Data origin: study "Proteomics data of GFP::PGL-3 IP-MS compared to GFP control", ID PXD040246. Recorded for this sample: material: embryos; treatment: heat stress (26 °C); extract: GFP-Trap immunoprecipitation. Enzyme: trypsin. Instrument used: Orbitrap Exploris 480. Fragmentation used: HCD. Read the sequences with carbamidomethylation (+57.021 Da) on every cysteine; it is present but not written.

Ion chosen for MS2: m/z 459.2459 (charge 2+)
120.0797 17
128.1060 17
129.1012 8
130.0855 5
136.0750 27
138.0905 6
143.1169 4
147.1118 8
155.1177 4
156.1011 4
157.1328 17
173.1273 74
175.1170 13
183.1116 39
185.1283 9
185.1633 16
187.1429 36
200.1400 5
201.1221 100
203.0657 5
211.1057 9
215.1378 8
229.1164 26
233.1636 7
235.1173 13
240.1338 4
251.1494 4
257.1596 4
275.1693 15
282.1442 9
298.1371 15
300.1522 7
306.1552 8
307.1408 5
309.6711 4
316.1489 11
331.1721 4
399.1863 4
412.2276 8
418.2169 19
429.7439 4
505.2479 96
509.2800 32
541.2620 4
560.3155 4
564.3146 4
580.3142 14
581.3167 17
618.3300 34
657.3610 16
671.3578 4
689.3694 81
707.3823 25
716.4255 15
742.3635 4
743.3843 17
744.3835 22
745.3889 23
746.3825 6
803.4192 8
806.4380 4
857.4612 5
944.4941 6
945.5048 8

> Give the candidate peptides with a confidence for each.
EVALSGWR - high

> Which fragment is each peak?
157.1328 = internal AL-CO | 175.1170 = y1 | 185.1283 = internal AL | 201.1221 = a2 | 211.1057 = b2-H2O | 229.1164 = b2 | 282.1442 = b3-H2O | 300.1522 = b3 | 309.6711 = y5++ | 418.2169 = y3 | 505.2479 = y4 | 618.3300 = y5 | 671.3578 = y6-H2O | 689.3694 = y6

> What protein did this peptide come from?
Inactive angiotensin-converting enzyme-related protein (acn-1, Q18581), residues 198 to 205.

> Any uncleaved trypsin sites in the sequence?
No site was missed.

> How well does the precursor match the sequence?
A theoretical m/z of 459.2456 puts the error at +0.6 ppm.